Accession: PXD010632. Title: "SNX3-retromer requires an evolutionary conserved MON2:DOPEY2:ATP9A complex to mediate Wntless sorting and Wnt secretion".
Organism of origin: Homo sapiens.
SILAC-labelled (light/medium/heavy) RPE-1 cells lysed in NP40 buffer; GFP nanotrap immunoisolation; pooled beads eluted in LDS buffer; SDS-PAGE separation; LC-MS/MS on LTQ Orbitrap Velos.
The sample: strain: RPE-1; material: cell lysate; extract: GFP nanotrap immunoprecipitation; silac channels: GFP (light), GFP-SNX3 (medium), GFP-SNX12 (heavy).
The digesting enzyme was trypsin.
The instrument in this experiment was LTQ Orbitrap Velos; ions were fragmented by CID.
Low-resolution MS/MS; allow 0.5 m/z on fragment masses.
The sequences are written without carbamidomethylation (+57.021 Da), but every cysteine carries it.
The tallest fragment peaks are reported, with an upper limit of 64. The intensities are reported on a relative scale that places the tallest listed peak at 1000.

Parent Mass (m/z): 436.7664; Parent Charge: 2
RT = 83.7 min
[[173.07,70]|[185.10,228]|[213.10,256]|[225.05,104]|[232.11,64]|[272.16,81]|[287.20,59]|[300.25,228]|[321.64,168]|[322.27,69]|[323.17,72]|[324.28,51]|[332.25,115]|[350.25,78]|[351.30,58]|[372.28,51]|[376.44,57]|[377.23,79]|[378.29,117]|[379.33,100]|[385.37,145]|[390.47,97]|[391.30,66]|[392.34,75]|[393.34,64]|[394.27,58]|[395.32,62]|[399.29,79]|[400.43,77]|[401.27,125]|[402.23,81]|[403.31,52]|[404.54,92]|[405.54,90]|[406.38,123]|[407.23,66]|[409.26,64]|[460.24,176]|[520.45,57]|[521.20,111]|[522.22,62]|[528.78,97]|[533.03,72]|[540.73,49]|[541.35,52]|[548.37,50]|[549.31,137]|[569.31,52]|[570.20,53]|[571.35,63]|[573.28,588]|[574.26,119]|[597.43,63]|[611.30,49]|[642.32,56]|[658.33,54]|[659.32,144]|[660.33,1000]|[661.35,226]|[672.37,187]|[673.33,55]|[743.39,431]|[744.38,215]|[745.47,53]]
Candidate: VLSLQFR[+10.0083]
Confidence: almost certain
Monoisotopic mass: 871.5155 Da; Precursor mass error: +3.1 ppm; Share of listed intensity explained: 41%; Cleavages seen: 4 of 6; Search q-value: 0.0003; Protein's organism: Homo sapiens; Precursor neutral mass: 871.518 Da
Ions assigned: 185.10 is y1 or a2 | 213.10 is b2 | 272.16 is a3 | 300.25 is b3 | 332.25 is y2 | 395.32 is b4-H2O | 460.24 is y3 | 541.35 is b5 | 573.28 is y4 | 574.26 is y4+i | 642.32 is y5-H2O | 660.33 is y5 | 661.35 is y5+i